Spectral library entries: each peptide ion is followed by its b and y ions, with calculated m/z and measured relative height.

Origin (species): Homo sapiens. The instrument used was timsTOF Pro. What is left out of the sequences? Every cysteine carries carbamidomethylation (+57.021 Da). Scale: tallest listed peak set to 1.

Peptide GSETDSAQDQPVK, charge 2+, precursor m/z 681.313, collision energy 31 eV
246.181:0.38 (y2)
274.103:0.33 (b3)
343.234:0.83 (y3)
375.151:0.71 (b4)
471.293:0.42 (y4)
490.178:0.44 (b5)
577.210:0.46 (b6)
586.320:0.46 (y5)
648.247:0.45 (b7)
714.378:0.47 (y6)
776.306:0.32 (b8)
785.415:0.77 (y7)
872.447:0.56 (y8)
891.333:0.24 (b9)
987.474:1.00 (y9)
1019.391:0.36 (b10)
1088.522:0.56 (y10)
1116.444:0.17 (b11)
1215.512:0.15 (b12)
1217.564:0.21 (y11)

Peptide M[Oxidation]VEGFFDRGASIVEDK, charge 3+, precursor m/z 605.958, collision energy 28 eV
376.154:0.40 (b3)
409.716:0.89 (y8^2+)
563.753:0.93 (b10^2+)
580.244:0.26 (b5)
603.335:0.41 (y5)
618.815:0.67 (y11^2+)
690.367:0.66 (y6)
720.859:1.00 (y13^2+)
785.381:0.53 (y14^2+)
834.915:0.39 (y15^2+)

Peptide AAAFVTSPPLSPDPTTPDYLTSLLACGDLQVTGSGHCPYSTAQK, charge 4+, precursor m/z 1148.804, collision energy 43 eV
346.208:0.40 (y3)
361.187:0.98 (b4)
460.255:0.83 (b5)
648.335:0.93 (b7)
745.388:0.73 (b8)
953.442:1.00 (y18^2+)
954.435:0.67 (y8)
1033.457:0.66 (y19^2+)
1042.557:0.50 (b11)
1068.975:0.77 (y20^2+)
1148.515:0.99 (y10)
1276.099:0.76 (y24^2+)

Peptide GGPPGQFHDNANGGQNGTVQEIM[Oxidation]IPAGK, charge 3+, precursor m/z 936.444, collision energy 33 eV
275.171:0.68 (y3)
372.224:0.92 (y4)
373.217:0.50 (y7^2+)
632.344:0.71 (y6)
717.811:1.00 (b15^2+)
745.428:0.37 (y7)
774.832:0.68 (b16^2+)
779.898:0.49 (y15^2+)
803.343:0.58 (b17^2+)
853.867:0.35 (b18^2+)
903.401:0.85 (b19^2+)
1078.470:0.64 (b11)
1088.494:0.42 (b22^2+)
1101.597:0.14 (y10)
1249.534:0.36 (b13)
1298.614:0.33 (y25^2+)

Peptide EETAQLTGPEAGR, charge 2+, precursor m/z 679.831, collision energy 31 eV
232.140:0.37 (y2)
259.092:0.37 (b2)
303.178:0.23 (y3)
360.140:0.40 (b3)
431.177:0.54 (b4)
529.273:0.61 (y5)
559.236:0.36 (b5)
586.294:0.90 (y6)
672.320:0.45 (b6)
687.342:1.00 (y7)
773.368:0.61 (b7)
800.426:0.60 (y8)
830.389:0.33 (b8)
928.485:0.36 (y9)
999.522:0.32 (y10)
1100.569:0.21 (y11)

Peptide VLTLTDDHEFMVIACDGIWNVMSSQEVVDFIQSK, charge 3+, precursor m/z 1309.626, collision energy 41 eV
362.203:0.89 (y3)
475.287:0.52 (y4)
737.383:0.72 (y6)
749.366:1.00 (y13^2+)
798.901:0.36 (y14^2+)
836.451:0.34 (y7)
935.520:0.81 (y8)
948.962:0.39 (y16^2+)
959.440:0.85 (b17^2+)
1015.982:0.68 (b18^2+)
1109.021:0.69 (b19^2+)
1166.043:0.55 (b20^2+)
1281.097:0.49 (b22^2+)
1366.685:0.39 (y12)